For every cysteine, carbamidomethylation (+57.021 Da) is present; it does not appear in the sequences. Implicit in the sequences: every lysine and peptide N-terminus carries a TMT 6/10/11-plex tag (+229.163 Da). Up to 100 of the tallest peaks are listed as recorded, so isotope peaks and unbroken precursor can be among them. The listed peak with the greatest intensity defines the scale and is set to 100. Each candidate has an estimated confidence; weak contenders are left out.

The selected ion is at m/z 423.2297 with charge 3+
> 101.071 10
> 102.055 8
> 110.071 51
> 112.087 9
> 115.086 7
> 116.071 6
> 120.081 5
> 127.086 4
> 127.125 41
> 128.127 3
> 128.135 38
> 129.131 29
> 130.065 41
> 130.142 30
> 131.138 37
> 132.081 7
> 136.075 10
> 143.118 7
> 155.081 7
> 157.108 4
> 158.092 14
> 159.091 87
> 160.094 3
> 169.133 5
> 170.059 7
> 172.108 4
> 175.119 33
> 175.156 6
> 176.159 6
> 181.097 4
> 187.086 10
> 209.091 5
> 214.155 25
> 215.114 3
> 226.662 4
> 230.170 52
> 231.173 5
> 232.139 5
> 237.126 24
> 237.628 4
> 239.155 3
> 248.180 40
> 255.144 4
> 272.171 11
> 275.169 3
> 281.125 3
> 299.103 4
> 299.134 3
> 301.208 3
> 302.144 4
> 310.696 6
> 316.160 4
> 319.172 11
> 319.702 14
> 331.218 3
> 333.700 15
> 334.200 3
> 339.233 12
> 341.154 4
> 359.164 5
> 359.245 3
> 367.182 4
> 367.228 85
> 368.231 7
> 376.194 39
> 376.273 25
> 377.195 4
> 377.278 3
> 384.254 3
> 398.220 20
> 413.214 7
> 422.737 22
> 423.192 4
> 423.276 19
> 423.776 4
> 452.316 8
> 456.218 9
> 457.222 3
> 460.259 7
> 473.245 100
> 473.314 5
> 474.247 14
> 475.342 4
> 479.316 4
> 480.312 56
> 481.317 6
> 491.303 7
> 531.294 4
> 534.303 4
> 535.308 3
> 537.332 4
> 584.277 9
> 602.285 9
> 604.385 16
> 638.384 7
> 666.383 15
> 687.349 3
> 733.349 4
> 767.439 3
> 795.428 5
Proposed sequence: HLWEPGSGR
Assignment confidence: 0.99
Also possible: n/a
Formula: C54[13C]4H87N16[15N]O15 | Monoisotopic mass: 1266.6672 Da | Matched intensity: 67% | From protein: Spermatosis associated 20 (SPATA20, A0A8V1ALD0) | Protein positions: 514-522 | Organism: Gallus gallus | Precursor neutral mass: 1266.667 Da
Peak identities: y5 at 473.25, imm. W at 159.09, b1 at 367.23, b2 at 480.31, tag ion at 230.17, imm. H at 110.07, tag reporter at 127.13, y4 at 376.19, tag reporter at 128.14, tag reporter at 131.14, y1 at 175.12, tag reporter at 130.14, tag reporter at 129.13, y5^2 at 237.13, b4^2 at 398.22, b3^2 at 333.70, y5+i at 474.25, y1-NH3 at 158.09, a1 at 339.23, y3 at 319.17, y5-NH3 at 456.22, y6 at 602.29, y6-H2O at 584.28, imm. R-NH3 at 112.09, imm. E at 102.06, a2 at 452.32, internal-PG at 155.08, b1+i at 368.23, b2+i at 481.32, tag ion+i at 231.17, y2 at 232.14, y4-NH3 at 359.16, b4 at 795.43, y4+i at 377.20, y5^2+i at 237.63, y1-H2O at 157.11, y3-NH3 at 302.14, internal-PG-CO at 127.09, imm. W+i at 160.09, tag reporter at 128.13, a4 at 767.44, y5-NH3+i at 457.22, b3^2+i at 334.20, internal-PGSG at 299.13, y2-NH3 at 215.11

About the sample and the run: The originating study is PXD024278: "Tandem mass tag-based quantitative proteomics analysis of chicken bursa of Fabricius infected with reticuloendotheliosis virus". The analysed material came from Gallus gallus. The sample: strain: specific-pathogen-free chicken; material: bursa of Fabricius; fraction: 5. Proteolysis: trypsin. The fragmentation method was HCD, and the measurements were made on Q Exactive Plus.